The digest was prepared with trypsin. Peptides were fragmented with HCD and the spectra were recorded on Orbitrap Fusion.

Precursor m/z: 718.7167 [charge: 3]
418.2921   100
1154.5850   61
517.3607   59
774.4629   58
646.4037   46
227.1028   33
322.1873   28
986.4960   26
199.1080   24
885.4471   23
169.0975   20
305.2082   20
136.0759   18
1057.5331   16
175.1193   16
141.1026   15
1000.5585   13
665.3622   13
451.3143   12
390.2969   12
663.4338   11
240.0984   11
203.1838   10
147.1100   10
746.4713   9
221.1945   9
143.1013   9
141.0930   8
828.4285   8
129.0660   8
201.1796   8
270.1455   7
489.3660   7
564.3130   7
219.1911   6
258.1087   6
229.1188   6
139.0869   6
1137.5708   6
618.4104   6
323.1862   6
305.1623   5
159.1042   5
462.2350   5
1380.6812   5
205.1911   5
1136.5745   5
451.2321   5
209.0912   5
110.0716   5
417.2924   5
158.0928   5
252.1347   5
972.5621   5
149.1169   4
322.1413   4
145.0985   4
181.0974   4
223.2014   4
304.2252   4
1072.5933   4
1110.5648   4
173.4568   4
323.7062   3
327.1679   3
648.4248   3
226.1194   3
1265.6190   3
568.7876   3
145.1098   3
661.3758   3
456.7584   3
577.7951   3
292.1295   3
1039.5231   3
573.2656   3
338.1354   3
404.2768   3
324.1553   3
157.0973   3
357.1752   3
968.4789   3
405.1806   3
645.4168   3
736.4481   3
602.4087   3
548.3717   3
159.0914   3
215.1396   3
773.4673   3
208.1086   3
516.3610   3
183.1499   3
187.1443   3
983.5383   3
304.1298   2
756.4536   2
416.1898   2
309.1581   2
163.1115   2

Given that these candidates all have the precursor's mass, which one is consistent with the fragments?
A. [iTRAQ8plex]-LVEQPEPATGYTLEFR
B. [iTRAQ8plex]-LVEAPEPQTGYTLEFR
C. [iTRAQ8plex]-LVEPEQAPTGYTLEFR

Candidate A: [iTRAQ8plex]-LVEQPEPATGYTLEFR. Number of matched b and y ions: 18 for A, 12 for B and 15 for C.

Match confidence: near certain
Peaks accounted for: {"136.0759": "Y immonium", "141.1026": "PA-CO internal", "158.0928": "y1-NH3", "169.0975": "PA internal", "175.1193": "y1", "187.1443": "TL-CO internal", "199.1080": "PE-CO internal", "209.0912": "PE-H2O internal", "215.1396": "TL internal", "226.1194": "y3++", "227.1028": "PE internal", "229.1188": "VE internal", "240.0984": "EQ-H2O internal", "252.1347": "PAT-H2O internal", "258.1087": "EQ internal", "270.1455": "PAT internal", "304.1298": "TGY-H2O internal", "305.1623": "y2-NH3", "322.1413": "TGY internal", "322.1873": "y2", "324.1553": "PEP internal", "327.1679": "PATG internal", "357.1752": "VEQ internal", "390.2969": "a1", "418.2921": "b1", "451.2321": "y3", "489.3660": "a2", "517.3607": "b2", "564.3130": "y4", "568.7876": "y10-H2O++", "577.7951": "y10++", "618.4104": "a3", "646.4037": "b3", "665.3622": "y5", "746.4713": "a4", "756.4536": "b4-H2O", "774.4629": "b4", "828.4285": "y6", "885.4471": "y7", "968.4789": "y8-H2O", "972.5621": "a6", "983.5383": "b6-NH3", "986.4960": "y8", "1000.5585": "b6", "1039.5231": "y9-H2O", "1057.5331": "y9", "1136.5745": "y10-H2O", "1137.5708": "y10-NH3", "1154.5850": "y10", "1265.6190": "y11-H2O", "1380.6812": "y12"}